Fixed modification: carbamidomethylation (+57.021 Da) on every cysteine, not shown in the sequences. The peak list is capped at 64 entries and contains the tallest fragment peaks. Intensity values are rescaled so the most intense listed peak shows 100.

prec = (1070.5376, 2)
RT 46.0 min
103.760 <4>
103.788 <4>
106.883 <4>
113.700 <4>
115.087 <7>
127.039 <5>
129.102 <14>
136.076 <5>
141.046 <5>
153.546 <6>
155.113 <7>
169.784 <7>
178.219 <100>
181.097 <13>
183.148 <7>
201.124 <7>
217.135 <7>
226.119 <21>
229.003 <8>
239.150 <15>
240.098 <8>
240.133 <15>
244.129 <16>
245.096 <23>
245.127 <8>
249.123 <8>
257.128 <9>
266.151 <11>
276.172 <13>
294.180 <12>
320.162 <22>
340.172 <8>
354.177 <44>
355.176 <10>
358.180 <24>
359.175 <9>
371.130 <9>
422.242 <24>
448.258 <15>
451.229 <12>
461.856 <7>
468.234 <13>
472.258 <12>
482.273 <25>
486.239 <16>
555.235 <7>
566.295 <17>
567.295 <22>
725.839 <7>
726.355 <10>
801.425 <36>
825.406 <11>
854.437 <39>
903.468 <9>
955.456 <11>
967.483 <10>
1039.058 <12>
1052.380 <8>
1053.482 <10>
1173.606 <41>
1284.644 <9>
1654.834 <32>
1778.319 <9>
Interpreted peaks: y3 = 320.162 | y4 = 448.258 | y7 = 801.425 | y10 = 1173.606 | y14 = 1654.834 | b2 = 245.096 | b3 = 358.180 | b4 = 486.239 | y11-NH3 = 1284.644 | b2-CH4SO = 181.097 | b3-CH4SO = 294.180 | b3-H2O = 340.172 | b4-CH4SO = 422.242 | b4-H2O = 468.234 | b8-CH4SO = 903.468 | int QPQ = 354.177 | int PQQK = 482.273 | int PQFPQQ = 726.355
Peptide candidates:
* M[Oxidation]PLQPQQQPQFPQQKPFG - 0.90
Modified residues: oxidation on M1; Elemental formula: C97H146N26O27S; Theoretical neutral mass: 2139.0571 Da; Bonds covered: 7 of 17; From protein: Bifunctional inhibitor/plant lipid transfer protein/seed storage helical domain-containing protein (A0A8I6W3I6); Protein positions: 95-112; Species: Hordeum vulgare; Precursor neutral mass: 2139.061 Da; Order not fixed by the main ion series: M1-P2, P5-Q8, P9-F11, P12-Q14, P16-G18

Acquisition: Organisms in this study: Hordeum vulgare subsp. vulgare and Komagataella phaffii. The study characterises the cleavage specificity of recombinant barley endoprotease B, secreted by Komagataella phaffii, in four brewing matrices (raw barley, malt, wort and beer). Matrix extracts were incubated in triplicate with the enzyme or with water as a reference. Released peptides were analysed by peptidomics to derive cleavage motifs and gluten peptide hydrolysis. Peptides analyzed as is, no protease digest. MS2 spectra: HCD, acquired on Orbitrap Fusion Lumos.